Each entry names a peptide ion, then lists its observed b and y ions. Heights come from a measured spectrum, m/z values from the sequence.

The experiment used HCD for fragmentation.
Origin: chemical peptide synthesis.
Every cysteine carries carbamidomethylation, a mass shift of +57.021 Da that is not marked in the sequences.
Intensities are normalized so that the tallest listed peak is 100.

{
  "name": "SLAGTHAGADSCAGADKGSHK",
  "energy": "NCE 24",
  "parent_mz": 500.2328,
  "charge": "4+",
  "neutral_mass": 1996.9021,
  "mass": [147.113, 201.123, 272.160, 278.664, 284.148, 284.172, 371.696, 400.206, 428.225, 435.725, 515.740, 523.567, 524.235, 556.320, 557.250, 559.256, 576.257, 599.936, 600.259, 616.770, 637.631, 652.288, 671.347, 680.799, 716.318, 742.384, 784.847, 785.849, 799.406, 863.882, 870.443, 1030.474],
  "rel": [1, 12, 1, 1, 1, 1, 1, 1, 1, 1, 1, 3, 1, 1, 2, 2, 10, 100, 90, 1, 2, 1, 1, 3, 3, 1, 1, 1, 1, 1, 1, 1],
  "ion": ["y1", "b2", "b3", "y5++", "b6++", "y2", "y7++", "y8++", "y4", "y9++", "y10++", "y16+++", "b17+++", "y5", "y17+++", "y11++", "y18+++", "y19+++", "b13++", "y12++", "y20+++", "y13++", "y6", "y14++", "y15++", "y7", "y16++", "b17++", "y8", "y18++", "y9", "y10"]
}

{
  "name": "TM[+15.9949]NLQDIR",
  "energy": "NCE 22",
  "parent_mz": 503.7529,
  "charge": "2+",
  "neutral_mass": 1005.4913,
  "mass": [175.119, 249.090, 288.203, 363.133, 379.711, 403.230, 453.229, 476.217, 531.289, 604.276, 644.373, 719.303, 758.416, 832.387, 905.451],
  "rel": [14, 59, 78, 15, 1, 20, 20, 23, 39, 6, 19, 29, 100, 3, 3],
  "ion": ["y1", "b2", "y2", "b3", "y6++", "y3", "y7++", "b4", "y4", "b5", "y5", "b6", "y6", "b7", "y7"]
}

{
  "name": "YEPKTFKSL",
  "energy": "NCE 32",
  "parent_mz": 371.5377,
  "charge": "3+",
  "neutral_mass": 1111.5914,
  "mass": [132.102, 219.134, 293.113, 347.229, 362.224, 410.750, 494.297, 595.345, 723.440],
  "rel": [100, 97, 33, 83, 16, 38, 27, 52, 58],
  "ion": ["y1", "y2", "b2", "y3", "y6++", "y7++", "y4", "y5", "y6"]
}

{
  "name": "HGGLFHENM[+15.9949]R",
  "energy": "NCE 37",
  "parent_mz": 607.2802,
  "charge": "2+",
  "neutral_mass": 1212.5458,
  "mass": [175.119, 195.088, 252.109, 365.193, 446.707, 702.299, 849.367, 1076.494],
  "rel": [18, 100, 41, 27, 13, 17, 12, 14],
  "ion": ["y1", "b2", "b3", "b4", "b8++", "y5", "y6", "y9"]
}

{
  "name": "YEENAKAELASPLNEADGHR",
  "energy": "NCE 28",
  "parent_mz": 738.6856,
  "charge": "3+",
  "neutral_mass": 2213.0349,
  "mass": [175.119, 293.113, 369.199, 484.226, 504.746, 524.751, 548.263, 555.263, 560.269, 603.786, 607.236, 684.306, 798.349, 806.368, 911.433, 923.429, 935.411, 961.472, 1008.486, 1048.495, 1095.518, 1119.532, 1166.555, 1206.564],
  "rel": [14, 25, 20, 11, 100, 7, 31, 28, 6, 10, 13, 25, 52, 7, 14, 6, 12, 17, 53, 12, 12, 13, 7, 32],
  "ion": ["y1", "b2", "y3", "y4", "y9++", "b9++", "y10++", "y5", "b10++", "b11++", "b5", "y6", "y7", "b7", "y8", "b17++", "b8", "y18++", "y9", "b9", "y10", "b10", "y11", "b11"]
}

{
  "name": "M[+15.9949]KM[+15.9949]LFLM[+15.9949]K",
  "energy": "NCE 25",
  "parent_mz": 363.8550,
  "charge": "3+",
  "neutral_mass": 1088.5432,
  "mass": [147.113, 204.120, 212.090, 268.632, 276.138, 277.654, 294.148, 334.196, 407.232, 407.714, 423.173, 471.761, 536.257, 554.301, 667.385, 683.326, 814.420],
  "rel": [16, 5, 6, 1, 18, 8, 39, 1, 100, 1, 25, 3, 30, 26, 3, 3, 1],
  "ion": ["y1", "y3++", "b3++", "b4++", "b2", "y4++", "y2", "y5++", "y3", "y6++", "b3", "y7++", "b4", "y4", "y5", "b5", "y6"]
}

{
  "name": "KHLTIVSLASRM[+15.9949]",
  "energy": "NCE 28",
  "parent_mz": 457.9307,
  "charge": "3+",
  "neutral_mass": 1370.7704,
  "mass": [166.053, 240.615, 266.161, 297.157, 297.192, 322.154, 340.673, 346.726, 379.245, 390.242, 409.186, 446.784, 480.223, 480.293, 497.273, 593.308, 680.340, 692.445, 779.477],
  "rel": [27, 6, 4, 7, 4, 3, 4, 10, 4, 9, 36, 3, 100, 8, 3, 19, 70, 14, 15],
  "ion": ["y1", "y4++", "b2", "y5++", "b5++", "y2", "y6++", "b6++", "b3", "b7++", "y3", "b8++", "y4", "b4", "y9++", "y5", "y6", "b6", "b7"]
}

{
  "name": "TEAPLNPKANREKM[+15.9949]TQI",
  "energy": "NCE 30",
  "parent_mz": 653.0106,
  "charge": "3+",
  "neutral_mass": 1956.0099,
  "mass": [132.102, 231.098, 302.135, 361.208, 508.244, 617.832, 626.314, 666.359, 723.367, 723.380, 725.394, 779.922, 798.912, 828.448, 863.967, 928.488, 1331.710],
  "rel": [1, 98, 27, 2, 1, 2, 2, 20, 14, 14, 1, 14, 7, 100, 81, 5, 5],
  "ion": ["y1", "b2", "b3", "y3", "y4", "y10++", "b6", "y11++", "b7", "y12++", "b13++", "y13++", "b14++", "y14++", "y15++", "y16++", "y11"]
}

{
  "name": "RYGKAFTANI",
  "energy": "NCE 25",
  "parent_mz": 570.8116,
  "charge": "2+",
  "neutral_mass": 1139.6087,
  "mass": [132.102, 246.145, 317.182, 418.230, 448.243, 505.264, 576.325, 723.394, 824.441, 895.478],
  "rel": [38, 78, 16, 12, 54, 100, 24, 39, 27, 81],
  "ion": ["y1", "y2", "y3", "y4", "b8++", "b9++", "b5", "b6", "b7", "b8"]
}